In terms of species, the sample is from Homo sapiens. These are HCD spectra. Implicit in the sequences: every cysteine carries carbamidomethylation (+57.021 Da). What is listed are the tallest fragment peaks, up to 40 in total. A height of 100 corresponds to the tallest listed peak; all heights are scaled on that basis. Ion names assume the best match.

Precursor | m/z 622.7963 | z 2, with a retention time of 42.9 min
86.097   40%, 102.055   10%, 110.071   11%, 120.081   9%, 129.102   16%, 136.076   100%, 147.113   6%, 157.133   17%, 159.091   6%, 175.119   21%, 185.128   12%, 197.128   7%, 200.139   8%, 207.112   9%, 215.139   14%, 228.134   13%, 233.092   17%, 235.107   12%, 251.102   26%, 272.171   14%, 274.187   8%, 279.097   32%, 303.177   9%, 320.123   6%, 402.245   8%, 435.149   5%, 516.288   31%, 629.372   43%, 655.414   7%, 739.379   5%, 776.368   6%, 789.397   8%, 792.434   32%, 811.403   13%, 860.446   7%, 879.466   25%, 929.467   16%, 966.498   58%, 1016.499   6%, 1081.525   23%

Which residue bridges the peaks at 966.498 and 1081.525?
A difference of 115.027 is observed; it matches asparagine (N) with deamidation, residue mass 115.027.

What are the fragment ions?
imm(L/I) (86.097), imm(Y) (136.076), y1 (175.119), LN-CO internal (200.139), LN internal (228.134), a2 (251.102), b2 (279.097), y2 (303.177), y3 (402.245), b4-H2O (435.149), y4 (516.288), y5 (629.372), y6 (792.434), y7 (879.466), y8 (966.498), y9 (1081.525)

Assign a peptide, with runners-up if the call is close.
{"YN[Deamidated]SSYLNVQR": "99%"}

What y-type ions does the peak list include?
y1, y2, y3, y4, y5, y6, y7, y8 and y9.

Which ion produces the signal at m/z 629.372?
The ion y5 accounts for m/z 629.372: the last 5 residues (LNVQR), charge 1+.

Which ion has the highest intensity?
At m/z 136.076 the ion is imm(Y), which denotes the immonium ion of tyrosine.